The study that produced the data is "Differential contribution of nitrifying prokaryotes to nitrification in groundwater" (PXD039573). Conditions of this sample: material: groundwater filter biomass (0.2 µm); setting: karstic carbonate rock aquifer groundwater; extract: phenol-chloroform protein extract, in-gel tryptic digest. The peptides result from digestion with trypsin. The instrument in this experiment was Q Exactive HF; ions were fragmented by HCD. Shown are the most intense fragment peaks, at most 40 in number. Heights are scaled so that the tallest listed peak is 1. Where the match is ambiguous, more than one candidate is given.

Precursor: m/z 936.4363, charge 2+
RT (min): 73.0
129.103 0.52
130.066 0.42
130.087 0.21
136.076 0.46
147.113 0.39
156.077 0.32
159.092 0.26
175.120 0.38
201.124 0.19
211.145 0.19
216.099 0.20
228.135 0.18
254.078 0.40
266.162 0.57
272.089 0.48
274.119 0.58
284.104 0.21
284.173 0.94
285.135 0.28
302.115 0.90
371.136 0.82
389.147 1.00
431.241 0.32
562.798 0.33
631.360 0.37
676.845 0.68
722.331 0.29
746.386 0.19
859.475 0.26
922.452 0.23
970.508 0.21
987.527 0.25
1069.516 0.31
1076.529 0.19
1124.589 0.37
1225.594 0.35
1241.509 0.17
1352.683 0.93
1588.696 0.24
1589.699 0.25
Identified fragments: 147.113 -> y1; 284.173 -> y2; 431.241 -> y3; 631.360 -> y5; 746.386 -> y6; 859.475 -> y7; 987.527 -> y8; 1124.589 -> y9; 562.798 -> y9^2; 1352.683 -> y11; 676.845 -> y11^2; 302.115 -> b2; 389.147 -> b3; 1241.509 -> b10; 1588.696 -> b13; 129.103 -> y1-18; 130.087 -> y1-17; 266.162 -> y2-18; 970.508 -> y8-17; 284.104 -> b2-18; 371.136 -> b3-18; 274.119 -> a2; 201.124 -> internal-SL; 285.135 -> internal-FH; 722.331 -> internal-PMHQLD; 159.092 -> W immonium; 1589.699 -> b13 M+1
Candidate sequences:
- DWSMPMHQLDSLFHK: very strong
Elemental formula: C84H122N22O23S2
Share of listed intensity explained: 74%
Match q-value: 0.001
Neutral mass: 1870.858 Da
Order not shown by the fragments: D1-W2, P5-M6, S11-L12